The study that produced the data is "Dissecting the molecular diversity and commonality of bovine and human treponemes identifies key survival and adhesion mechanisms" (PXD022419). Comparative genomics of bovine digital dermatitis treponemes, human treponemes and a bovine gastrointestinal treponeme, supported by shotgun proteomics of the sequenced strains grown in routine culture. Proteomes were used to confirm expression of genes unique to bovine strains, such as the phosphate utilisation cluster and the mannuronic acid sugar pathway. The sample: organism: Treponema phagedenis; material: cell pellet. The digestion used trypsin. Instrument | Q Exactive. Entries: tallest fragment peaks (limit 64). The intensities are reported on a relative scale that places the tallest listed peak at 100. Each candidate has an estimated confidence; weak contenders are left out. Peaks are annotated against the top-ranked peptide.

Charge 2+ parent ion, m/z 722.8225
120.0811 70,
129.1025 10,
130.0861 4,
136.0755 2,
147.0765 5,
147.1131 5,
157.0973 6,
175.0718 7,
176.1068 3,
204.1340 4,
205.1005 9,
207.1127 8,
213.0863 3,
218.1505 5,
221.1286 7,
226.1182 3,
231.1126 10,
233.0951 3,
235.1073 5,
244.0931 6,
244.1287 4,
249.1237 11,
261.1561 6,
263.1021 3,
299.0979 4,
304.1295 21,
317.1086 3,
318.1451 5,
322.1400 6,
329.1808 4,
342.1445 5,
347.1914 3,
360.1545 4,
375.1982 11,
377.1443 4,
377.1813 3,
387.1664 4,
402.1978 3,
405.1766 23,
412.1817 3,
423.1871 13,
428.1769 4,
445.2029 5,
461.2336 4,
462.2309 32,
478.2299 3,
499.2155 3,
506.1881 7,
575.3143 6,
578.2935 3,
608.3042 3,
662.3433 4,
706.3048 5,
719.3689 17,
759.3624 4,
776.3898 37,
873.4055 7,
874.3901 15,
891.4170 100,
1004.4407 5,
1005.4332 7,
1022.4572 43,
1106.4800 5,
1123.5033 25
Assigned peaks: 147.11 y1 +K, 261.16 y2 +N, 375.20 y3 +N, 462.23 y4 +S, 575.31 y5 +I, 662.34 y6 +S, 719.37 y7 +G, 776.39 y8 +G, 891.42 y9 +N[+0.9840], 1022.46 y10 +M, 1123.50 y11 +T, 175.07 b2 +SS, 322.14 b3 +F, 423.19 b4 +T, 129.10 y1-H2O, 130.09 y1-NH3, 244.13 y2-NH3, 445.20 y4-NH3, 759.36 y8-NH3, 873.41 y9-H2O, 874.39 y9-NH3, 1004.44 y10-H2O, 1005.43 y10-NH3, 1106.48 y11-NH3, 304.13 b3-H2O, 405.18 b4-H2O, 147.08 a2, 205.10 int. TM-CO, 207.11 int. SF-CO, 221.13 int. FT-CO, 231.11 int. FT-H2O, 233.10 int. TM, 235.11 int. SF, 249.12 int. FT, 317.11 int. N[+0.9840]GGS, 402.20 int. SISN, 120.08 F immonium
Matches:
  SSFTMN[+0.9840]GGSISNNK | confident
Error: +0.3 ppm
Share of listed intensity explained: 84%
Bond coverage: 12 of 13